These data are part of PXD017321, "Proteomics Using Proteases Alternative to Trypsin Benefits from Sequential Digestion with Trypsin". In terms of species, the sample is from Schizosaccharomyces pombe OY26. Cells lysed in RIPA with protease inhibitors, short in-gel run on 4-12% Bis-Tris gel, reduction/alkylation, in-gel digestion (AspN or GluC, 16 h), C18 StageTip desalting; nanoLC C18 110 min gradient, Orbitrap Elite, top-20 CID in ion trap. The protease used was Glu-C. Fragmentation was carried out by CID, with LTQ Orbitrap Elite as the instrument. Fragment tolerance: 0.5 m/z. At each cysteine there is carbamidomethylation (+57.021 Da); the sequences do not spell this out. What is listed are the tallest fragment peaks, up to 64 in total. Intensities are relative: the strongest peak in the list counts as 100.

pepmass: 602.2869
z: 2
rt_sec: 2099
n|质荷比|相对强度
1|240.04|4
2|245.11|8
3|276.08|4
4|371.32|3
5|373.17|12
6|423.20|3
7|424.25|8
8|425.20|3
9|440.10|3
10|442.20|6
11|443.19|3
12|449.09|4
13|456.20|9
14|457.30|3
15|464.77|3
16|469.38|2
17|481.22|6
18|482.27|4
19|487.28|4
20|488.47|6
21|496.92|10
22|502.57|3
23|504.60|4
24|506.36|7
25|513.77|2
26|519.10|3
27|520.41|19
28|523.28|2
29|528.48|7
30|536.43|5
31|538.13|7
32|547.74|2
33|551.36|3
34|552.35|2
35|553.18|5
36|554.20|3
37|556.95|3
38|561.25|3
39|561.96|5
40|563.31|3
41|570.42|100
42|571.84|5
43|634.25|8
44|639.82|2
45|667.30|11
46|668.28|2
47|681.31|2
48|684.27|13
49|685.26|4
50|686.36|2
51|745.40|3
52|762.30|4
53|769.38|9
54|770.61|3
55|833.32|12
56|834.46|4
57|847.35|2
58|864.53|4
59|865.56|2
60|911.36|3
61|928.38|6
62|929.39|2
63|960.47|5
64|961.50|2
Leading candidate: [+42.0106]-AEKAQNPM[+15.9949]KE
Estimated probability: 99%
Intensity explained: 50%
From protein: Large ribosomal subunit protein uL5A (rpl1101, P0CT77)
Protein positions: 2-11
Taxon: Schizosaccharomyces pombe
Assigned peaks: y2 = 276.08, y3 = 423.20, y5 = 634.25, y6 = 762.30, y7 = 833.32, b4 = 442.20, b5 = 570.42, b6 = 684.27, b8 = 928.38, b4-H2O = 424.25, b5-NH3 = 553.18, b6-NH3 = 667.30, b8-NH3 = 911.36, b8-NH3²⁺ or b8-H2O²⁺ = 456.20, b6-NH3 iso1 = 668.28, b6 iso1 = 685.26, y7 iso1 = 834.46, b8 iso1 = 929.39